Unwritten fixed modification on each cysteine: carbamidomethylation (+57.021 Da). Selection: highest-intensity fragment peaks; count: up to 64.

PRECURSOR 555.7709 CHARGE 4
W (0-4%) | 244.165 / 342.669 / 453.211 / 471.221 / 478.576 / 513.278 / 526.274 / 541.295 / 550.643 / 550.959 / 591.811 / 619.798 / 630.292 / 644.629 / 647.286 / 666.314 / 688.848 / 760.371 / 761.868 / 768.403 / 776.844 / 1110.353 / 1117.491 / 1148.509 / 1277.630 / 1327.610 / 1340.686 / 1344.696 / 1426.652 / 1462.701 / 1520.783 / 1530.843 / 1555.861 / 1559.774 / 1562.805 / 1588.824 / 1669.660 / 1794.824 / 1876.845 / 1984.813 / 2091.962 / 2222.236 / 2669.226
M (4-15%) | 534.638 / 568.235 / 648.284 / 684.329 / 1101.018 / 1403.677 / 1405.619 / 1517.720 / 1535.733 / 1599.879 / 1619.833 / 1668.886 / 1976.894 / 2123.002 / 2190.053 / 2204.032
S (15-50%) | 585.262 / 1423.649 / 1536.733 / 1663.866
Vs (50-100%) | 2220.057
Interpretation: unidentified
Neutral mass: 2219.054 Da

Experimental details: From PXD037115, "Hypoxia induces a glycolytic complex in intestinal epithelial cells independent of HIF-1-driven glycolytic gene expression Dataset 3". This sample is of Homo sapiens origin. The study asks how hypoxia promotes glycolysis beyond HIF-1-driven transcription of glycolytic enzymes. Rate-limiting glycolytic enzymes were immunoprecipitated from Caco-2 intestinal epithelial cells kept in normoxia or hypoxia (1% O2), and their interactomes were analysed by mass spectrometry. Conditions of this sample: strain: Caco-2; material: cells. Digestion enzyme: trypsin. MS/MS acquired on Q Exactive. Fragment m/z values are singly charged equivalents where a charge could be assigned, and as recorded otherwise.